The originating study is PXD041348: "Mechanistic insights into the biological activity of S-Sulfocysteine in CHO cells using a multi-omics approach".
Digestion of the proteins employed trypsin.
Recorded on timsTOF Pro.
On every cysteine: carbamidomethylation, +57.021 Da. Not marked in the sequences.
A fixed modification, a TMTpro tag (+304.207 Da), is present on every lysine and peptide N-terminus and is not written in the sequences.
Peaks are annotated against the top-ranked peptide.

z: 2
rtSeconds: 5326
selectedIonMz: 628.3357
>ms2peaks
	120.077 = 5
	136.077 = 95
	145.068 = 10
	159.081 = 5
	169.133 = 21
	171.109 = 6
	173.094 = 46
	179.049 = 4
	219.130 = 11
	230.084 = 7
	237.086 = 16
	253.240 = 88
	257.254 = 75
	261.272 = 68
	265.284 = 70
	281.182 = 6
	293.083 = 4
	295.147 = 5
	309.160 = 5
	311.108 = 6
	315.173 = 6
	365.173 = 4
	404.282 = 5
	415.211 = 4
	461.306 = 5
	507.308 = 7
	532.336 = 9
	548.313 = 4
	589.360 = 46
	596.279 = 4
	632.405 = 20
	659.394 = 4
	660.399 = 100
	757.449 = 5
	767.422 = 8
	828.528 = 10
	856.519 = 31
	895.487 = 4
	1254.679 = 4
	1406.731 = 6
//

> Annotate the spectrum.
237.086 = y2+ | 596.279 = y5+ | 404.282 = b1+ | 461.306 = b2+ | 532.336 = b3+ | 589.360 = b4+ | 660.399 = b5+ | 757.449 = b6+ | 856.519 = b7+ | 632.405 = a5+ | 828.528 = a7+ | 136.077 = immonium Y

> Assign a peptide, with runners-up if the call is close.
VGAGAPVYM(ox)A
Match probability: 0.99